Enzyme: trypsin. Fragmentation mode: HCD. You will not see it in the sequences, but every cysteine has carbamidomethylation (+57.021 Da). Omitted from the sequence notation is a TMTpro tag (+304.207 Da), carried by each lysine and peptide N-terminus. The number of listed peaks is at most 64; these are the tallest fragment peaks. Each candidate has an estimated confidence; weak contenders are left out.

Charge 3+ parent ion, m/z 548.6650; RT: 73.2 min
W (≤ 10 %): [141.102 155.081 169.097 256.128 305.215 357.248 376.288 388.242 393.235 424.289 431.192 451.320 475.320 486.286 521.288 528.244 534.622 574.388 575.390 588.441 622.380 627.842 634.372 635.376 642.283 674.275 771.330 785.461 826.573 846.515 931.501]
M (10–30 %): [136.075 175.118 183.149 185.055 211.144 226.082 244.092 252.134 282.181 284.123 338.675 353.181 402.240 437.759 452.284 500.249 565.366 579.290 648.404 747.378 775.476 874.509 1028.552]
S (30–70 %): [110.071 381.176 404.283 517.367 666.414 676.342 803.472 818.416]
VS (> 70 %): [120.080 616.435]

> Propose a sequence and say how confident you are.
VLVPLAAPSMSVR
Estimated confidence: near certain, 99%

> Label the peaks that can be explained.
y1 (175.12) | internal APS (256.13) | internal PLA (282.18) | intact tag (305.22) | y6²⁺ (338.68) | a1 (376.29) | b1 (404.28) | b2 (517.37) | y5 (579.29) | a3 (588.44) | b3 (616.44) | y6 (676.34) | y7 (747.38) | y8 (818.42) | b5 (826.57) | y9 (931.50) | y10 (1028.55)

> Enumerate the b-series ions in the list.
b1, b2, b3 and b5.

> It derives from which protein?
Protein capicua homolog (CIC, Q96RK0), residues 1831 to 1843.